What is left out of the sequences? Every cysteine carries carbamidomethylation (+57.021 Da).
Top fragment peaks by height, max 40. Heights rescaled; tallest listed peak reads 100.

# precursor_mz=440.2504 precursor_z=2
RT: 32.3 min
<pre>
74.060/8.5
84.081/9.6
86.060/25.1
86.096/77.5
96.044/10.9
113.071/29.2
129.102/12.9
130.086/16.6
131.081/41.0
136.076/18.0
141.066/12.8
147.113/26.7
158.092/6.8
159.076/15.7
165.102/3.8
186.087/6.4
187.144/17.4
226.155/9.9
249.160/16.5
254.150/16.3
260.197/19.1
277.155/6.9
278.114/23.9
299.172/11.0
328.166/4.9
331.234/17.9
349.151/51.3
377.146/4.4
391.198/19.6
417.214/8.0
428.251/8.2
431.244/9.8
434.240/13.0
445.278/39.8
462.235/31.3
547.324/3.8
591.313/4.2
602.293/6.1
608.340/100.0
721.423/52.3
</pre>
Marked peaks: y1 +K at 147.113, y2 +I at 260.197, y3 +A at 331.234, y4 +N at 445.278, y5 +Y at 608.340, y6 +L at 721.423, b2 +GT at 159.076, y1-H2O at 129.102, y1-NH3 at 130.086, y4-NH3 at 428.251, y5-NH3 at 591.313, b2-H2O at 141.066, b3-H2O at 254.150, b4-H2O at 417.214, b6-H2O at 602.293, a2 at 131.081, p-H2O²⁺ at 431.244, internal NA-CO at 158.092, internal NA at 186.087, internal LY-CO at 249.160, internal LY at 277.155, internal YN at 278.114, internal NAI at 299.172, internal YNA at 349.151, internal LYN at 391.198, internal LYNA at 462.235, Imm-T at 74.060, Imm-K-NH3 at 84.081, Imm-L/I at 86.096, Imm-Y at 136.076
Plausible peptides:
1. GTLYNAIK (99%)
Formula: C40H66N10O12
Theoretical neutral mass: 878.4862 Da
Cleavages seen: 6 of 7
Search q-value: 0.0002
Source protein: Thylakoid lumenal 29 kDa protein (KIW84_022219, A0A9D4YA34)
Observed mass: 878.486 Da

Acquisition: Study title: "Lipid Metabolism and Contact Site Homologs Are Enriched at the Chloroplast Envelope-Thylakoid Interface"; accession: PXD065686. Sample from Lathyrus oleraceus. Experimental condition: material: chloroplast membrane fraction; extract: sucrose gradient membrane fraction, in-gel tryptic digest. The protein sample was treated with trypsin for digestion. MS/MS acquired on Orbitrap Eclipse.